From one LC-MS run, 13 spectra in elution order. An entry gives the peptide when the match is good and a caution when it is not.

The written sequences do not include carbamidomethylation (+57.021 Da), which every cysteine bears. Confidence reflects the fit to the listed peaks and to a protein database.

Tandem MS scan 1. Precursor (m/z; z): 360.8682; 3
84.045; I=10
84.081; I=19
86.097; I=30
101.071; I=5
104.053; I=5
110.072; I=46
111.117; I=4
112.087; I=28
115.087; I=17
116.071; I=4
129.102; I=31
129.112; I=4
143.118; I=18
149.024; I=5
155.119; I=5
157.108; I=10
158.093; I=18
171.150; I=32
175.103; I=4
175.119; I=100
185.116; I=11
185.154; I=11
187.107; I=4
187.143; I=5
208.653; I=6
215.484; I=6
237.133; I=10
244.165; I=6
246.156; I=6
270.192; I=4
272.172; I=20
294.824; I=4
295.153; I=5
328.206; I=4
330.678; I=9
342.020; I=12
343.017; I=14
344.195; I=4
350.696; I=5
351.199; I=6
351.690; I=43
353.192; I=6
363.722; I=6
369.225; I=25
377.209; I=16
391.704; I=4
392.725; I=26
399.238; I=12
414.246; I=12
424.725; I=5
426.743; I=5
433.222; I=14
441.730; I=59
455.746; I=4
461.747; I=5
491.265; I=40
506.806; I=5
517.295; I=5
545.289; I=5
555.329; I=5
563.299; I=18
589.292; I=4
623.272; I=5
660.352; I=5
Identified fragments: 84.045 [immonium E-H2O]; 86.097 [immonium L/I]; 110.072 [immonium H]; 112.087 [immonium R-NH3]; 171.150 [a2]; 294.824 [y7+++]; 295.153 [y5++]; 433.222 [y7-NH3++]; 441.730 [y7++]; 491.265 [y8++]; 589.292 [y5]
Candidate peptides:
- VVHRDLGRE (0.35)
- anything else (0.65)
Neutral mass: 1079.583 Da

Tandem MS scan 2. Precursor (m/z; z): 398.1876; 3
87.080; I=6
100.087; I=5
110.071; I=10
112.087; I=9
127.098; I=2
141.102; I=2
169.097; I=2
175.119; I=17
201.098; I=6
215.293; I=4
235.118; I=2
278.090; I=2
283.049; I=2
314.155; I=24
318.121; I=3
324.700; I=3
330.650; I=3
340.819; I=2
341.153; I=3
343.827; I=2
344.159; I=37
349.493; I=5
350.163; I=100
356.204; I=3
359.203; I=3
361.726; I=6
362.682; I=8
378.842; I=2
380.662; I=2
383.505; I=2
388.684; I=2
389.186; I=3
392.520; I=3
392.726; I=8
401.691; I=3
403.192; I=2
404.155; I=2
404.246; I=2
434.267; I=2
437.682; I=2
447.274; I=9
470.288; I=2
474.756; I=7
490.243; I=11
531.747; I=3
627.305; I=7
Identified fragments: nothing assigned
Candidate peptides: none found
Neutral mass: 1191.541 Da

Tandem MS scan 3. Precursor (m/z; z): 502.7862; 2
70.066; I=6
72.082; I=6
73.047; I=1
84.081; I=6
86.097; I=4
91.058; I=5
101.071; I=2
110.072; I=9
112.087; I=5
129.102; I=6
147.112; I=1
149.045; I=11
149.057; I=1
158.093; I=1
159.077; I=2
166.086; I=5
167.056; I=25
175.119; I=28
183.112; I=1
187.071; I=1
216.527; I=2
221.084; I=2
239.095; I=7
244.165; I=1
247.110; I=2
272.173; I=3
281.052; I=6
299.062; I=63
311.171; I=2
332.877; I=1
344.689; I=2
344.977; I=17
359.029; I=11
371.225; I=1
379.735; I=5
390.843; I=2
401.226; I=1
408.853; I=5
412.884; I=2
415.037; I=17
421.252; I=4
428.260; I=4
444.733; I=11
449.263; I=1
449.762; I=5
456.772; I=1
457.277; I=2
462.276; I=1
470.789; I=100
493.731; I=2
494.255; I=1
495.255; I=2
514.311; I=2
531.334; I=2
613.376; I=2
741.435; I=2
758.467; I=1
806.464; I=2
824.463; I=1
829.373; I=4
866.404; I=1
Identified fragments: 72.082 [immonium V]; 86.097 [immonium L/I]; 101.071 [immonium Q]; 112.087 [immonium R-NH3]; 158.093 [y1-NH3]; 175.119 [y1]; 183.112 [b2-CH4SO]; 247.110 [b2]; 311.171 [b3-CH4SO]; 371.225 [y6-NH3++]; 379.735 [y6++]; 401.226 [y3-NH3]; 444.733 [y7-NH3++]; 470.789 [precursor-CH4SO++]; 514.311 [y4-NH3]; 531.334 [y4]; 613.376 [y5-NH3]; 741.435 [y6-NH3]; 758.467 [y6]
Candidate peptides:
- VM[Oxidation]QVLSRR (0.40)
- anything else (0.60)
Neutral mass: 1003.558 Da

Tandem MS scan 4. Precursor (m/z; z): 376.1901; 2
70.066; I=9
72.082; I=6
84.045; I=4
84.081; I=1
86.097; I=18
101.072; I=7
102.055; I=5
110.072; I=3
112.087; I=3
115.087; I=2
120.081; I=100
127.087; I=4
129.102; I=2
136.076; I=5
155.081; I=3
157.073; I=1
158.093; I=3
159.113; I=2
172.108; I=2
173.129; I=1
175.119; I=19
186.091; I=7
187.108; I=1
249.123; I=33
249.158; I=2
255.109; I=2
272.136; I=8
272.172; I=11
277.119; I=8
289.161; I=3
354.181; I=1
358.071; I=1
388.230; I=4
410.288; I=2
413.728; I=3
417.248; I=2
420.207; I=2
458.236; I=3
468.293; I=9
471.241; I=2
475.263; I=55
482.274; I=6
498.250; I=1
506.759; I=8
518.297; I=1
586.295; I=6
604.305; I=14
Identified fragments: 72.082 [immonium V]; 84.045 [immonium E-H2O]; 102.055 [immonium E]; 112.087 [immonium R-NH3]; 120.081 [immonium F]; 158.093 [y1-NH3]; 159.113 [int(VS-CO)]; 175.119 [y1]; 187.108 [int(VS)]; 249.123 [a2]; 277.119 [b2]; 458.236 [y5-NH3]; 475.263 [y5]; 586.295 [y6-H2O]; 604.305 [y6]
Candidate peptides:
- FEGVSGR (0.35)
- anything else (0.65)
Neutral mass: 750.366 Da

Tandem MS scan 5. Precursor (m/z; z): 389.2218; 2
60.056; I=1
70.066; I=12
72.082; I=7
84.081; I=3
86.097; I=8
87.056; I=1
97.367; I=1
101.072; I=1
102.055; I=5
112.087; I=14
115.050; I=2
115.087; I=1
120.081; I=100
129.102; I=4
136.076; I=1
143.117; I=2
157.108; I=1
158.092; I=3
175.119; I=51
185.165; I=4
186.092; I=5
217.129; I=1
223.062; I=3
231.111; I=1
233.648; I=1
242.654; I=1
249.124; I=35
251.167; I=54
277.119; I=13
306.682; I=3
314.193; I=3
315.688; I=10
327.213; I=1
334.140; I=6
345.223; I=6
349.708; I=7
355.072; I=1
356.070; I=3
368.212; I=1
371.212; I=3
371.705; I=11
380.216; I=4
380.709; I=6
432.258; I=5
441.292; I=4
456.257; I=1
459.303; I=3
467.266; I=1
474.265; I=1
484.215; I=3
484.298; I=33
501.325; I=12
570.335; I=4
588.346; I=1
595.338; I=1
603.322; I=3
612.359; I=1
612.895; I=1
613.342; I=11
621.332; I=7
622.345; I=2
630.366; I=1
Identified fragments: nothing assigned
Candidate peptides: not identified
Neutral mass: 776.429 Da

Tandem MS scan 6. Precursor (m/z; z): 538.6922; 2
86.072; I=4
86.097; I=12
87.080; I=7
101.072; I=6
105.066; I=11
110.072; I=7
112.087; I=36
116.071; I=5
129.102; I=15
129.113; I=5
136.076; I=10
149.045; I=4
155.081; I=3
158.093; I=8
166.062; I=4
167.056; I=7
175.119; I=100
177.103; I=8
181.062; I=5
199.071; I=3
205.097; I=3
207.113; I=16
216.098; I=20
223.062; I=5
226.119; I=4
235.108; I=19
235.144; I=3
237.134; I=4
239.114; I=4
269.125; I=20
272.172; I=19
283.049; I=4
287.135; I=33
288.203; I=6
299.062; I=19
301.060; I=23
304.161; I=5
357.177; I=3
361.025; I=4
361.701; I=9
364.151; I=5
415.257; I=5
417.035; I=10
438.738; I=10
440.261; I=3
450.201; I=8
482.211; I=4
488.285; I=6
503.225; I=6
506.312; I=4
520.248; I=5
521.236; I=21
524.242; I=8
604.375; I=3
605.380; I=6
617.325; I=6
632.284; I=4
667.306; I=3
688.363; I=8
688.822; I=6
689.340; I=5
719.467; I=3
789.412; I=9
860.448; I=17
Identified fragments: nothing assigned
Candidate peptides: unassigned
Neutral mass: 1075.370 Da
Seems to contain ions of: SQATAEAELR (2+, m/z 538.27): 175.119 [y1]; 216.098 [b2]; 287.135 [b3]; 288.203 [y2]; 488.285 [y4]; 617.325 [y5]; 688.363 [y6]; 789.412 [y7]; 860.448 [y8]

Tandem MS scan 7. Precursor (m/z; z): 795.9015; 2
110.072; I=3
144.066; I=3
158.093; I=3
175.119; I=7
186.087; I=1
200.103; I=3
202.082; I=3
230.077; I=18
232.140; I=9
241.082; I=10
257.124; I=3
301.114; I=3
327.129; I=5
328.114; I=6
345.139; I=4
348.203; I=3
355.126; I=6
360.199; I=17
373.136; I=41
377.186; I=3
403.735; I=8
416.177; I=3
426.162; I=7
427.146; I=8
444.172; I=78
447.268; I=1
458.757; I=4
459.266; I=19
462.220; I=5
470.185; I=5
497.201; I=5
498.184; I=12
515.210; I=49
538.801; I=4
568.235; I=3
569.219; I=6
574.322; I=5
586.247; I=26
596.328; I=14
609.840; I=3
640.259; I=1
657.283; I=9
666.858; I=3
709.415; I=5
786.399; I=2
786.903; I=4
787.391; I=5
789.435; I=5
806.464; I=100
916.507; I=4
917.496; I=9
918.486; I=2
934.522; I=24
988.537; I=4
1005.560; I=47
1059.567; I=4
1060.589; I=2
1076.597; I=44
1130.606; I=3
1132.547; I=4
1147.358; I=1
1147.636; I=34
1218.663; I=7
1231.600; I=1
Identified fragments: nothing assigned
Candidate peptides: no reliable match
Neutral mass: 1589.788 Da

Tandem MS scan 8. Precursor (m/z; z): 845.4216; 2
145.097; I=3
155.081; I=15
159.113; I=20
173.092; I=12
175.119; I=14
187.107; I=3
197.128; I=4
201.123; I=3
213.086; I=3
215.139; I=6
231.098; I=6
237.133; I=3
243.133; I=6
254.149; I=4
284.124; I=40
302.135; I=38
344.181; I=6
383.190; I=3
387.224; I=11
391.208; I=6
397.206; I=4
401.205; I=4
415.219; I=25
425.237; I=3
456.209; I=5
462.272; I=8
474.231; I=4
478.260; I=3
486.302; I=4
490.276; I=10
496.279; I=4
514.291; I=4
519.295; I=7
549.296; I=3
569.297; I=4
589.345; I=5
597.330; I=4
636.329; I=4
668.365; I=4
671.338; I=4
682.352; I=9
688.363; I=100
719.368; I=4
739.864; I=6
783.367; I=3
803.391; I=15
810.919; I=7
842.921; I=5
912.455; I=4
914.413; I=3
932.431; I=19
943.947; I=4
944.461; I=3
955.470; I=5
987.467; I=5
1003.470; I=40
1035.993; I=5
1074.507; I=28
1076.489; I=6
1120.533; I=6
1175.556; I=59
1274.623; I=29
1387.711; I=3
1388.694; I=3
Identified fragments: nothing assigned
Candidate peptides: unknown
Neutral mass: 1688.829 Da

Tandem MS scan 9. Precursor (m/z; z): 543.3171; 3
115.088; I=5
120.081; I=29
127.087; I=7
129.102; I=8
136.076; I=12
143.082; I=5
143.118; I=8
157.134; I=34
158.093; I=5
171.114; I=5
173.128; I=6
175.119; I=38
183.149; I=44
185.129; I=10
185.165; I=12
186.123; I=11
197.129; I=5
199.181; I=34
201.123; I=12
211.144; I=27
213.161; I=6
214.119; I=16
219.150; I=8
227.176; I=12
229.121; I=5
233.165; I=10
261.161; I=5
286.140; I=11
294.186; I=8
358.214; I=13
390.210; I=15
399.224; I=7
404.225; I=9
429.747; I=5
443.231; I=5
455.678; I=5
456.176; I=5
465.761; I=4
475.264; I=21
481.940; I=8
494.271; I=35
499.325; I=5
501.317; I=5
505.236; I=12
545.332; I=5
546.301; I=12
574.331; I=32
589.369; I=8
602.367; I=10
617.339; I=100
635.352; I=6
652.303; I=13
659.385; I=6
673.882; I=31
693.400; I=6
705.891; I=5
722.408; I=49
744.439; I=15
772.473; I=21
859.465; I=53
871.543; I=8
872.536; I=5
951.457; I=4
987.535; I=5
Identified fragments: 120.081 [immonium F]; 157.134 [a2]; 158.093 [y1-NH3]; 175.119 [y1]; 185.129 [b2]; 214.119 [int(VGG)]; 358.214 [y6++]; 465.761 [y9++]; 481.940 [y14+++]; 494.271 [y10++]; 617.339 [y12++]; 673.882 [y13++]; 722.408 [y14++]; 987.535 [y10]
Candidate peptides:
- AIPLFVGGASEAAIRR (0.90)
Precursor error: +5.5 ppm
Explained intensity: 40%
Neutral mass: 1626.929 Da
Stretches of unproven order: A1-I2, F5-V6, G8-S10, E11-R15
Apparently also in the isolation window: QLILHAAEVFDSGAR (3+, m/z 542.96): 390.210 [y4]; 505.236 [y5]; 652.303 [y6]; 951.457 [y9]

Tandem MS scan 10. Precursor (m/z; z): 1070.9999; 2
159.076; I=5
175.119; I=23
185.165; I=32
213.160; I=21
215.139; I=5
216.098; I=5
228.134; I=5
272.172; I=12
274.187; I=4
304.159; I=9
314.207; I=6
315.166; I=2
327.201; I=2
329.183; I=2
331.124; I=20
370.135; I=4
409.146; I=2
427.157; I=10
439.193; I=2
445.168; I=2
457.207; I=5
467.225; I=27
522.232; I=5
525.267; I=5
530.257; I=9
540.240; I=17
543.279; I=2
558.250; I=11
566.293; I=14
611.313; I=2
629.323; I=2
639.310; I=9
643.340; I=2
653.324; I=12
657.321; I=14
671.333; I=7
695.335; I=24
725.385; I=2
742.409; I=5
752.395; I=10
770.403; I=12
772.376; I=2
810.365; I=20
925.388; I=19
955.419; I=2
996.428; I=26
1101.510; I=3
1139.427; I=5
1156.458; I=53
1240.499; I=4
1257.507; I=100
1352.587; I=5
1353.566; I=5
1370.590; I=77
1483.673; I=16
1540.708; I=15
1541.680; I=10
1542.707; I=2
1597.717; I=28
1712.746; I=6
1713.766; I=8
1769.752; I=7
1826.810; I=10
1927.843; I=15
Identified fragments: nothing assigned
Candidate peptides: no reliable match
Neutral mass: 2139.985 Da

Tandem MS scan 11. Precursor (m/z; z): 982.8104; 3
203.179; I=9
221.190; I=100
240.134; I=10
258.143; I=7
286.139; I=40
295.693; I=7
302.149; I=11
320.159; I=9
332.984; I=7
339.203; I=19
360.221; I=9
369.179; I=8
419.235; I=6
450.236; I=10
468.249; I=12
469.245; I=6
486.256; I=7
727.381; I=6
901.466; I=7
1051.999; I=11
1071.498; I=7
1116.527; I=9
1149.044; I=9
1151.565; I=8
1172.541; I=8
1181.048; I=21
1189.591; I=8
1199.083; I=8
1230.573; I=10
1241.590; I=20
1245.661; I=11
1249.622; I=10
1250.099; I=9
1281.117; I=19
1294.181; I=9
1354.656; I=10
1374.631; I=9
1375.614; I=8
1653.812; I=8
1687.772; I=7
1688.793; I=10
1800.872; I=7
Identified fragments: nothing assigned
Candidate peptides: unidentified
Neutral mass: 2945.409 Da

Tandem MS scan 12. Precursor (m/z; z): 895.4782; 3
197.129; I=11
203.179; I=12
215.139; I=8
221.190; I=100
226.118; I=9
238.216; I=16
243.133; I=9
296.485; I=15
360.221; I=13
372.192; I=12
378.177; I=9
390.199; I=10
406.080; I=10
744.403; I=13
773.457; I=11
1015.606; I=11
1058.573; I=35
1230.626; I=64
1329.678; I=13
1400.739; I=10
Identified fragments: nothing assigned
Candidate peptides: no confident match
Neutral mass: 2683.413 Da

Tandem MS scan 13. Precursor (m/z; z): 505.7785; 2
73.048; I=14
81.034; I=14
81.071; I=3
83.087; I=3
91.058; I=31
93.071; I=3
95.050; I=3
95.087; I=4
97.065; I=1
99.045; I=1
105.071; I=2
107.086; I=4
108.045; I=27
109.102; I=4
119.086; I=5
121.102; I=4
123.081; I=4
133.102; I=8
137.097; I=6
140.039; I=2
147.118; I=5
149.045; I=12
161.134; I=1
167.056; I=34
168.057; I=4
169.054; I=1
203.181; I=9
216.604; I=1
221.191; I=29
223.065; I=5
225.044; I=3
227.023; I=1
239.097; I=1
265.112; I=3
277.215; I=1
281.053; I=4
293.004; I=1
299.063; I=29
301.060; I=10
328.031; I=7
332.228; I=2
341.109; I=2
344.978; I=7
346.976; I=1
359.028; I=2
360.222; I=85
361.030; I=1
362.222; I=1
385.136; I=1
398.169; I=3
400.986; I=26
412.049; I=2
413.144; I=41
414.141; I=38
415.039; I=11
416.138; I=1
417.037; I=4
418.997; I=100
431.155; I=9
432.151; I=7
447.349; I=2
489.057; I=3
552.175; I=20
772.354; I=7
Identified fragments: nothing assigned
Candidate peptides: none found
Neutral mass: 1009.542 Da

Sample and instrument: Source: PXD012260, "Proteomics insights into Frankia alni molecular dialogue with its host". Sample origin: Frankia alni ACN14a. For digestion, trypsin was used. Run on Q Exactive.